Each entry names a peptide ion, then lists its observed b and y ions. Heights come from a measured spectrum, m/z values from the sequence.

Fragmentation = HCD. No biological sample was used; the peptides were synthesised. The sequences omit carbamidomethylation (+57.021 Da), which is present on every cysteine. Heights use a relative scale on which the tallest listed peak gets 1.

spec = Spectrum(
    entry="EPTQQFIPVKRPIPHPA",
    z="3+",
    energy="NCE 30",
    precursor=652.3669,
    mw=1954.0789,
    mass_to_charge=np.array([187.108, 227.103, 324.167, 394.232, 421.219, 458.280, 507.814, 556.340, 612.882, 631.356, 686.417, 731.336, 750.446, 787.457, 814.475, 864.999, 884.996, 915.552, 1111.673]),
    relInt=np.array([1.00, 0.03, 0.01, 0.01, 0.05, 0.02, 0.01, 0.88, 0.26, 0.04, 0.35, 0.02, 0.32, 0.01, 0.07, 0.10, 0.10, 0.02, 0.16]),
    ann=["y2", "b2", "y3", "y7++", "y4", "y8++", "y9++", "y10++", "y11++", "y6", "y12++", "b6", "y13++", "y7", "y14++", "y15++", "b15++", "y8", "y10"]
)

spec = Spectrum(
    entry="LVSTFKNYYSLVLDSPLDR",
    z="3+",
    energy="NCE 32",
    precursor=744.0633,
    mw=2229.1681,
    mass_to_charge=np.array([175.119, 213.160, 250.645, 290.146, 300.192, 403.230, 500.283, 548.308, 558.790, 587.315, 602.306, 658.848, 676.403, 702.342, 790.446, 815.426, 841.941, 914.494, 953.509, 1009.515, 1027.578, 1114.610, 1116.572, 1203.604, 1277.674, 1316.688, 1415.757, 1440.737, 1554.780]),
    relInt=np.array([0.28, 0.29, 0.02, 0.03, 0.06, 0.02, 0.28, 0.02, 0.01, 1.00, 0.05, 0.01, 0.02, 0.93, 0.04, 0.98, 0.01, 0.39, 0.12, 0.03, 0.07, 0.12, 0.06, 0.17, 0.03, 0.09, 0.02, 0.02, 0.02]),
    ann=["y1", "b2", "y4++", "y2", "b3", "y3", "y4", "b5", "b9++", "y5", "b10++", "b11++", "b6", "y6", "b7", "y7", "y14++", "y8", "b8", "y17++", "y9", "y10", "b9", "b10", "y11", "b11", "b12", "y12", "y13"]
)

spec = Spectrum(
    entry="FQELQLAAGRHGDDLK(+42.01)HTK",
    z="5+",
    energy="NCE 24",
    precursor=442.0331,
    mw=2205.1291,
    mass_to_charge=np.array([147.113, 248.160, 276.134, 334.708, 385.219, 392.222, 405.177, 435.893, 459.573, 478.246, 483.252, 518.261, 520.946, 546.775, 555.325, 624.826, 644.341, 646.320, 653.337, 668.409, 688.855, 724.374, 759.404, 783.436]),
    relInt=np.array([0.07, 0.04, 0.19, 0.04, 0.04, 0.01, 0.23, 0.14, 0.55, 0.04, 1.00, 0.23, 0.34, 0.01, 0.05, 0.01, 0.03, 0.15, 0.16, 0.01, 0.30, 0.23, 0.04, 0.01]),
    ann=["y1", "y2", "b2", "y5++", "y3", "y6++", "b3", "y11+++", "y12+++", "y8++", "y13+++", "b4", "y14+++", "y9++", "y4", "y10++", "y17+++", "b5", "y11++", "y5", "y12++", "y13++", "b6", "y6"]
)

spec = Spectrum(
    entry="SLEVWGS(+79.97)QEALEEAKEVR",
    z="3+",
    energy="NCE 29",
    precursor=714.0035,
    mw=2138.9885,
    mass_to_charge=np.array([175.119, 201.123, 274.187, 330.166, 403.230, 429.234, 430.727, 531.325, 587.309, 602.362, 651.338, 731.405, 734.838, 763.348, 856.388, 860.447, 905.922, 970.443, 973.531, 1044.568]),
    relInt=np.array([0.14, 0.87, 0.13, 1.00, 0.14, 0.20, 0.10, 0.09, 0.08, 0.13, 0.19, 0.15, 0.09, 0.20, 0.54, 0.25, 0.36, 0.08, 0.21, 0.24]),
    ann=["y1", "b2", "y2", "b3", "y3", "b4", "y7++", "y4", "y10++", "y5", "y11++", "y6", "y12++", "y13++", "y14++", "y7", "y15++", "y16++", "y8", "y9"]
)

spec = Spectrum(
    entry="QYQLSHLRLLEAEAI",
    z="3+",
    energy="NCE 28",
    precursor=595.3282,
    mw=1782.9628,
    mass_to_charge=np.array([132.102, 203.139, 292.129, 420.188, 570.320, 626.862, 691.383, 726.902, 791.423, 826.941]),
    relInt=np.array([0.68, 0.37, 0.04, 0.03, 0.04, 0.09, 0.26, 0.31, 1.00, 0.53]),
    ann=["y1", "y2", "b2", "b3", "b9++", "b10++", "b11++", "b12++", "b13++", "b14++"]
)